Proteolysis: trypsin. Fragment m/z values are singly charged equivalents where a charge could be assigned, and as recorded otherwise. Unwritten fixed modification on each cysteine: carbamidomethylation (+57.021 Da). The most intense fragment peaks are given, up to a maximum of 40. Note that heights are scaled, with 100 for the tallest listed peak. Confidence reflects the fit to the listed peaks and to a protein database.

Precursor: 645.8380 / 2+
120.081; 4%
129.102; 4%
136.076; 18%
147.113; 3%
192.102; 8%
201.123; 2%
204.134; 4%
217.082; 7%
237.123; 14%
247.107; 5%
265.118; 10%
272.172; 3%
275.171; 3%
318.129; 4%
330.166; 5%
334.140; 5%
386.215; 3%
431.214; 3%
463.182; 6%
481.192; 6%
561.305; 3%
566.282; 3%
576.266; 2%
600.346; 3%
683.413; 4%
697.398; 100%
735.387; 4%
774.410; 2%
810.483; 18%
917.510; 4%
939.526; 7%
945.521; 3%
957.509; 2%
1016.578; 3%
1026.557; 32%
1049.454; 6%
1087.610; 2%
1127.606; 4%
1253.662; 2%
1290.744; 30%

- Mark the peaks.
  272.172 = y2, 386.215 = y3, 600.346 = y5, 697.398 = y6, 810.483 = y7, 939.526 = y8, 1026.557 = y9, 1127.606 = y10, 265.118 = b2, 481.192 = b4, 247.107 = b2-H2O, 334.140 = b3-H2O, 463.182 = b4-H2O, 576.266 = b5-H2O, 237.123 = a2, 217.082 = internal SE, 318.129 = internal TSE, 330.166 = internal SEL, 431.214 = internal TSEL, 136.076 = imm Y

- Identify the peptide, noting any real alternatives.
  YTSELPTINPR (confidence 0.99)

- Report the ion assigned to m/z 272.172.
  Peak m/z 272.172 -> y2: the last 2 residues (PR), charge 1+.

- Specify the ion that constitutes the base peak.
  The peak at m/z 697.398 is y6: the last 6 residues (PTINPR), charge 1+.

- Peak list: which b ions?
  b2 and b4.

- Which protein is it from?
  Uncharacterized protein LOC104214449 isoform X1 (LOC104214449, A0A1U7VBQ2, Nicotiana sylvestris), residues 414 to 424 (not unique: other genes encoding it, 3).